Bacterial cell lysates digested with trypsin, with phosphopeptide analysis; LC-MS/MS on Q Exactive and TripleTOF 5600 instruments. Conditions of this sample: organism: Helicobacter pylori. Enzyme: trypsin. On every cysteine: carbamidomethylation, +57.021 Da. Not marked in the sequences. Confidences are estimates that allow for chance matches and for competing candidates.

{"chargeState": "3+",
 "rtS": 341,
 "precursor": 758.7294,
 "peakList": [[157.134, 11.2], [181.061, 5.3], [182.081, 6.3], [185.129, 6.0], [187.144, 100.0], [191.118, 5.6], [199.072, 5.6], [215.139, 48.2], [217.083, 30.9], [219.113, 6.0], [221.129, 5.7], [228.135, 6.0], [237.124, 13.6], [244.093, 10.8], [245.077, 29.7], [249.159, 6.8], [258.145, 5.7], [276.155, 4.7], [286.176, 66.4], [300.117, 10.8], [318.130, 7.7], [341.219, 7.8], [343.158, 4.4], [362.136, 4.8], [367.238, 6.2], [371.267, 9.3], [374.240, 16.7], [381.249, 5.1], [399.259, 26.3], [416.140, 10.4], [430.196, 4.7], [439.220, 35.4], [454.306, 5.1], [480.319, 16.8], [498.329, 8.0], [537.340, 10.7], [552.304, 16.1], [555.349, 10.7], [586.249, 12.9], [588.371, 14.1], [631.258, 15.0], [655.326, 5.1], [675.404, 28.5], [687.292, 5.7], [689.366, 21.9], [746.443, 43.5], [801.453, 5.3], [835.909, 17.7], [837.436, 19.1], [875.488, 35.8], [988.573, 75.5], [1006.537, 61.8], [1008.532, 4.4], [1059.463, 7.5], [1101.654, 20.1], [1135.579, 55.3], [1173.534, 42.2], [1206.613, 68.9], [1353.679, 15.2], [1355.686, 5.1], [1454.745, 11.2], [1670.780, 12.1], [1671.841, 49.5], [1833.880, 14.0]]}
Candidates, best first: {"DELSDAIDSNLILEASTINIK": 0.90}
Formula: C97H164N24O38
Calculated monoisotopic mass: 2273.1638 Da
Error: +1.1 ppm
Explained intensity: 35%
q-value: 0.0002
Order not fixed by the main ion series: D1-E2, L3-A6, I7-L11, T17-I18, N19-K21
Ion assignments:
217.083: a2
245.077: b2
286.176: y5-NH3(2+)
341.219: int. NLI
374.240: y3
430.196: int. IDSN
454.306: int. NLIL
588.371: y5
631.258: b6
675.404: y6
746.443: y7
875.488: y8
988.573: y9
1101.654: y10
1173.534: b11